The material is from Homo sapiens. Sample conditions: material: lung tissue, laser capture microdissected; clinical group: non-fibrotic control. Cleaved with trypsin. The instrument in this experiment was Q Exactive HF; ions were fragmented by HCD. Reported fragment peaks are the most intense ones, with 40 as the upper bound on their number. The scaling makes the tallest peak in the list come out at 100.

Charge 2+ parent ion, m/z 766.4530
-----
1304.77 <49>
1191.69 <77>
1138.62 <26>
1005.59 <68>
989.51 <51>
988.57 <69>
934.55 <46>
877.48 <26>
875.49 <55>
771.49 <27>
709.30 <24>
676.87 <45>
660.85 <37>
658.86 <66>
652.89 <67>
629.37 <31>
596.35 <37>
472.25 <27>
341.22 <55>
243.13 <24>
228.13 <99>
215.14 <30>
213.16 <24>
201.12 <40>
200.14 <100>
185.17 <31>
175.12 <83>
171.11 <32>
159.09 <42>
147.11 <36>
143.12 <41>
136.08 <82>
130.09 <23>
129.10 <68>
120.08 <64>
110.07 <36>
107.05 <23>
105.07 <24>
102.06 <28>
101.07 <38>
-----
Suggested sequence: NLLSVAYK(me)NVIGAR
Confidence: 0.90
Not ruled out: nothing close
Modified residues: methylation on K8
Formula: C69H118N20O19
Calculated monoisotopic mass: 1530.8882 Da
Intensity explained: 57%
Bonds covered: 7 of 13
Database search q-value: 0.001
From protein: 14-3-3 protein epsilon (YWHAE, P62258)
Taxon: Homo sapiens
Measured neutral mass: 1530.891 Da
Order not fixed by the main ion series: N1-L2, S4-V5, N9-A13
Peak labels:
mz,ion
136.08,imm Y
143.12,internal VA-CO
171.11,internal VA
175.12,y1
185.17,internal VI-CO
200.14,a2
201.12,internal LS
213.16,internal VI
228.13,b2
341.22,b3
596.35,y11(2+)
629.37,y6
652.89,y12(2+)
771.49,y7
934.55,y8
988.57,y9-NH3
1005.59,y9
1191.69,y11
1304.77,y12